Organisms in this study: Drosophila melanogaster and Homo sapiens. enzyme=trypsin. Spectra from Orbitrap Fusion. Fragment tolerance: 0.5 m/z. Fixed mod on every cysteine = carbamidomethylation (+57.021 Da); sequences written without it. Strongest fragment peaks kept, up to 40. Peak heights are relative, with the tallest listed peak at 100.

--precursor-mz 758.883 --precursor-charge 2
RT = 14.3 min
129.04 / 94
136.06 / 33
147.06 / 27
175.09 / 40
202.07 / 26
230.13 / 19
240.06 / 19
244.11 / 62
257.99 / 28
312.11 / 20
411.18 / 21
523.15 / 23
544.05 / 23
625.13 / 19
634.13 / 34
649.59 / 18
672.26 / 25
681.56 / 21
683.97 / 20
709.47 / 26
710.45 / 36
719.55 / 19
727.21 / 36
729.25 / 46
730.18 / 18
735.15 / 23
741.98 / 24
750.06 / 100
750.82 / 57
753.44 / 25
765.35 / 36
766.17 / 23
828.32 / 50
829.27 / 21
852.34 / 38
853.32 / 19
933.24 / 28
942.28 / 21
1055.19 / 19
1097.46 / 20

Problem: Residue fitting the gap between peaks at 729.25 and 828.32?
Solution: Taking the difference yields 99.07, in agreement with valine (V), residue mass 99.07.

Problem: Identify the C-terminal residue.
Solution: Lysine [K].

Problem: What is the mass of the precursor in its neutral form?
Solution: 1515.751 Da, calculated as (m/z − 1.00728) × 2.

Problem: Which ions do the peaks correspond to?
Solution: 147.06 is y1 | 244.11 is y2 | 672.26 is y6 | 729.25 is y7 | 828.32 is y8 | 129.04 is y1-H2O | 750.06 is parent-H2O^2 | 730.18 is y7 M+1 | 829.27 is y8 M+1

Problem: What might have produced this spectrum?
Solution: GESSTNIVGQSNVPK (almost certain, 99%)